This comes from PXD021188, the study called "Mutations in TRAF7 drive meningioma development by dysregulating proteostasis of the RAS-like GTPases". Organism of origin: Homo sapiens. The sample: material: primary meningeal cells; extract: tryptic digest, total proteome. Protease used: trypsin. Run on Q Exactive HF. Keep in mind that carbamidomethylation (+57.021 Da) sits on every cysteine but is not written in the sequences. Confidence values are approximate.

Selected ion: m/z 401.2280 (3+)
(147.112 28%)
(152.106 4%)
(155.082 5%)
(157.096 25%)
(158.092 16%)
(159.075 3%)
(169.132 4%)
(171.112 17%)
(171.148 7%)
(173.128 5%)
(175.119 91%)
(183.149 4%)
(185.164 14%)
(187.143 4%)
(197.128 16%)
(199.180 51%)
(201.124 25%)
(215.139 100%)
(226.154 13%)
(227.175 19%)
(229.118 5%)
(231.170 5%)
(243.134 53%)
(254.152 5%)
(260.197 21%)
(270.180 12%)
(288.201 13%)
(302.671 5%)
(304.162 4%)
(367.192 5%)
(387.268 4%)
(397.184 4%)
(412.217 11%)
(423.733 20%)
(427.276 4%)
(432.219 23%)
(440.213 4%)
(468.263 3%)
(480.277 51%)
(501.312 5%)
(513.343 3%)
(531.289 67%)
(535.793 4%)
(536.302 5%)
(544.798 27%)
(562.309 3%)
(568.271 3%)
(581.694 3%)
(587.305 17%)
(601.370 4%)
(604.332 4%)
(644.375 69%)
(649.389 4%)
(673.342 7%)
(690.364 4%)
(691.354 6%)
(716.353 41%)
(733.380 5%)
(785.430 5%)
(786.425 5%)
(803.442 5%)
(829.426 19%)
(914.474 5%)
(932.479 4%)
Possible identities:
1. LELLECIRR, very high, 99%
Mods: only the fixed ones; Elemental formula: C51H92N16O15S; Theoretical neutral mass: 1200.6649 Da; Bonds covered: 6 of 8; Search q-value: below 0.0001
Ions assigned:
* 215.139 = a2
* 175.119 = y1
* 243.134 = b2
* 480.277 = y7++
* 199.180 = internal LL-CO
* 716.353 = y5-NH3
* 544.798 = y8++
* 423.733 = y6++
* 829.426 = y6-NH3
* 227.175 = internal LL
* 587.305 = y4-NH3
* 158.092 = y1-NH3
* 302.671 = y4++
* 733.380 = y5
* 367.192 = y5++
* 427.276 = y3-NH3
* 604.332 = y4
* 535.793 = y8-H2O++